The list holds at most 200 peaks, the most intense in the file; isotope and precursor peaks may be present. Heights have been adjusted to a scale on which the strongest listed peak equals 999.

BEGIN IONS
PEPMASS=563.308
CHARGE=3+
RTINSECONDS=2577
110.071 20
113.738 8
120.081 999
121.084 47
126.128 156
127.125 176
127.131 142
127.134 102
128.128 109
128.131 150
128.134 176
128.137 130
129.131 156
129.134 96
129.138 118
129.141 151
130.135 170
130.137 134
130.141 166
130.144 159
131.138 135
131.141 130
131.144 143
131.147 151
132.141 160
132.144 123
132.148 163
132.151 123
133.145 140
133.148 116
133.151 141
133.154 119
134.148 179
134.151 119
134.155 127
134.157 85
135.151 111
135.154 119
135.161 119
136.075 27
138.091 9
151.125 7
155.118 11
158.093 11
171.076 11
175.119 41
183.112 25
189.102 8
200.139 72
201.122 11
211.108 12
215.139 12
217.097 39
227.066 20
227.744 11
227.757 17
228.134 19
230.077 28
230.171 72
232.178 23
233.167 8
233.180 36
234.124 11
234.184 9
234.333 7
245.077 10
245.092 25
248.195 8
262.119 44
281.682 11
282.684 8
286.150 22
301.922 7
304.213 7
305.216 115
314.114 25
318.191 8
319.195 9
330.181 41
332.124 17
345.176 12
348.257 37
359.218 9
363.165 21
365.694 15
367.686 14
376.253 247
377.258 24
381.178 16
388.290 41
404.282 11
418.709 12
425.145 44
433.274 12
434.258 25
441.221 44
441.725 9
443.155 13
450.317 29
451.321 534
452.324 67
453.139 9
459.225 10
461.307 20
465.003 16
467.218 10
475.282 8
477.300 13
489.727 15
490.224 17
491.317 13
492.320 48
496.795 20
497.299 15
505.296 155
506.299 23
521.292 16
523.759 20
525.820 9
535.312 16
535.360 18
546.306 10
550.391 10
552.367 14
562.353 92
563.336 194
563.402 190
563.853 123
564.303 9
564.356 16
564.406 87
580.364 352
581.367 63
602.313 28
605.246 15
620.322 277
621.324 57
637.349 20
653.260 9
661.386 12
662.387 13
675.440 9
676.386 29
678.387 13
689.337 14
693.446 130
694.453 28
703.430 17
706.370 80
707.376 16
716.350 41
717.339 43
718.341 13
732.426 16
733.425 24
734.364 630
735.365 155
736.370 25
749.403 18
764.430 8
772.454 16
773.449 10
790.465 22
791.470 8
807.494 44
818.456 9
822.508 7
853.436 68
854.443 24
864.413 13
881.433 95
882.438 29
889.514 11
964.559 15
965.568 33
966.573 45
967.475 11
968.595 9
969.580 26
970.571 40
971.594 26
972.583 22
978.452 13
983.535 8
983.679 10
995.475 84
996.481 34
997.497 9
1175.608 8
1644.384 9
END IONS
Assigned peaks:
ion	m/z
y1+	451.321
y2+	580.364
y3+	693.446
y4+	807.494
b1+	376.253
b2+	505.296
b3+	620.322
b4+	734.364
b5+	881.433
b6+	995.475
y2-H2O+	562.353
y2-H2O++	281.682
y3-H2O+	675.440
y4-NH3+	790.465
b3-H2O+	602.313
b4-H2O+	716.350
b4-NH3+	717.339
b5-NH3+	864.413
b6-NH3+	978.452
a1+	348.257
a2+	477.300
a4+	706.370
a5+	853.436
a6+	967.475
int. NL-CO	200.139
int. ED-H2O	227.066
int. NL	228.134
int. DN	230.077
int. NF-CO	234.124
int. ED	245.077
int. NF	262.119
F immonium	120.081
intact tag	305.216
tag reporter	126.128
tag reporter	127.125
tag reporter	127.131
tag reporter	127.134
tag reporter	128.128
tag reporter	128.131
tag reporter	128.134
tag reporter	128.137
tag reporter	129.131
tag reporter	129.134
tag reporter	129.138
tag reporter	129.141
tag reporter	130.135
tag reporter	130.137
tag reporter	130.141
tag reporter	130.144
tag reporter	131.138
tag reporter	131.141
tag reporter	131.144
tag reporter	131.147
tag reporter	132.141
tag reporter	132.144
tag reporter	132.148
tag reporter	132.151
tag reporter	133.145
tag reporter	133.148
tag reporter	133.151
tag reporter	133.154
tag reporter	134.148
tag reporter	134.151
tag reporter	134.155
tag reporter	134.157
tag reporter	135.151
tag reporter	135.154
tag reporter	135.161
F immonium M+1	121.084
b1+ M+1	377.258
y1+ M+1	452.324
b2+ M+1	506.299
y2+ M+1	581.367
b3+ M+1	621.324
y3+ M+1	694.453
a4+ M+1	707.376
b4-NH3+ M+1	718.341
b4+ M+1	735.365
b4+ M+2	736.370
y4-NH3+ M+1	791.470
a5+ M+1	854.443
b5+ M+1	882.438
b6+ M+1	996.481
Best hit: (tmtpro)-AEDNFNLEK(tmtpro)
Certainty: very high, 99%
Chemical formula: C62[13C]14H120N14[15N]4O24
Monoisotopic mass: 1686.9074 Da
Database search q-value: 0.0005
Species: Homo sapiens
Measured neutral mass: 1686.902 Da

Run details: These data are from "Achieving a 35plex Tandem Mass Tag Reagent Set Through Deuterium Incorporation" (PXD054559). In terms of species, the sample is from Homo sapiens. Recorded for this sample: material: cells. For digestion, trypsin was used. Frag. method: HCD.